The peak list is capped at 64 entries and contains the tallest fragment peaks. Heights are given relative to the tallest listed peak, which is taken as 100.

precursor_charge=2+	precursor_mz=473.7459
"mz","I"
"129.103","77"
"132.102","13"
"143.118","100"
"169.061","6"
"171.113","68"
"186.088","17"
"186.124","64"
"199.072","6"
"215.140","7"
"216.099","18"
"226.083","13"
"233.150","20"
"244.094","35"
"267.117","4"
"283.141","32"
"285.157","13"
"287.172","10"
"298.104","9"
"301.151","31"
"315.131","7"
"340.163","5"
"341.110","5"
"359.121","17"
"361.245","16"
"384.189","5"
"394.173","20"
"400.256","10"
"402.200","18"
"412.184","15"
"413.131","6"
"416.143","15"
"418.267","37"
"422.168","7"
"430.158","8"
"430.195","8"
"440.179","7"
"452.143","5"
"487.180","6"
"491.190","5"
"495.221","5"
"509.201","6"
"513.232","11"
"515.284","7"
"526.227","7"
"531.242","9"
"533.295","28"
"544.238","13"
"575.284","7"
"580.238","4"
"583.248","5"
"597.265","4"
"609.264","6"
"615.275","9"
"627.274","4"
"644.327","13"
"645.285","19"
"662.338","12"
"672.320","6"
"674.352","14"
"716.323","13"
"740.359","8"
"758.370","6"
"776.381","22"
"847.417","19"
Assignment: VANEDGKTL
Estimated confidence: confident
Modified residues: none; Calculated monoisotopic mass: 945.4767 Da; Precursor mass error: +0.6 ppm
Peak assignments:
143.12: a2
171.11: b2
418.27: y4
301.15: DGK internal
533.30: y5
776.38: y7
233.15: y2
847.42: y8
402.20: DGKT internal
359.12: NED internal
361.25: y3
416.14: NEDG internal
132.10: y1
644.33: y6-H2O
285.16: b3
662.34: y6
400.26: y4-H2O
287.17: GKT internal
430.16: ANED internal
430.20: EDGK internal
315.13: ANE internal
215.14: y2-H2O
515.28: y5-H2O
758.37: y7-H2O
341.11: NED-H2O internal

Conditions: Organism: Caenorhabditis elegans. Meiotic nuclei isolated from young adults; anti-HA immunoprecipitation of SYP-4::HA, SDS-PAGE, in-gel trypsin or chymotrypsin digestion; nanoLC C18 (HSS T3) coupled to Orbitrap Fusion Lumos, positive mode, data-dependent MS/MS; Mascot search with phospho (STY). Conditions of this sample: strain: syp-4::ha(ie29); gfp::cosa-1(meIs8); genotype: HA-tagged SYP-4, GFP-tagged COSA-1; material: meiotic nuclei from germline; time: young adult (48 hours after L1); medium: peptone-enriched nematode growth medium with E. coli OP50; treatment: bait: anti-HA antibody (SYP-4::HA); extract: anti-HA immunoprecipitation, in-gel digestion. Protein cleavage by chymotrypsin.